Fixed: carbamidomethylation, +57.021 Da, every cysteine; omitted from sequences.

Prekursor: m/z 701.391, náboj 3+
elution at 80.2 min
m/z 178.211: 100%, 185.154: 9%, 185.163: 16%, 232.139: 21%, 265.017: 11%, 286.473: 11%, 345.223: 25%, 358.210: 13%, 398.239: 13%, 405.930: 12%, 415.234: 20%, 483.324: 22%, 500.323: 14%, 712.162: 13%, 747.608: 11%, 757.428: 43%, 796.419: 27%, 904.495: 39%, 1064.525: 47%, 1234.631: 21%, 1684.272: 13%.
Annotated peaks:
232.139: y2 +GR
345.223: y3 +L
757.428: y7
904.495: y8 +F
1064.525: y9 +C
1234.631: y11 +GI
796.419: y14^2 +PLF
398.239: b5
185.163: a2
358.210: int(PLF)
415.234: int(PLFG)
Best candidate: VLGAGIPLFGICFGNQILGR (confidence 0.90)
Formula: C97H156N26O24S; Intensity explained: 57%; Cleavages seen: 8 of 19; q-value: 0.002; Source protein: Carbamoyl phosphate synthase small chain (carA, I7G8A7); Protein positions: 254-273; Taxon: Mycolicibacterium smegmatis; Precursor neutral mass: 2101.151 Da; Specificity: one end was not made by the enzyme; Residues the ladder does not order: V1-G5, P7-F9, G10-I11, G14-I17, G19-R20

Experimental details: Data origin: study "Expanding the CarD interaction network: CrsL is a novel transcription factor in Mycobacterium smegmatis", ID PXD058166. The sample was obtained from Mycolicibacterium smegmatis. Sample details: material: cells; genotype: ApeB-FLAG; treatment: anhydrotetracycline induction; dose: 10 ng/mL anhydrotetracycline; time: stationary phase (24 h); medium: Middlebrook 7H9 with 0.2% glycerol and 0.05% Tween 80; extract: anti-FLAG immunoprecipitation eluate. Digestion protease: trypsin. Fragmentation by HCD; spectra measured on Orbitrap Fusion Lumos.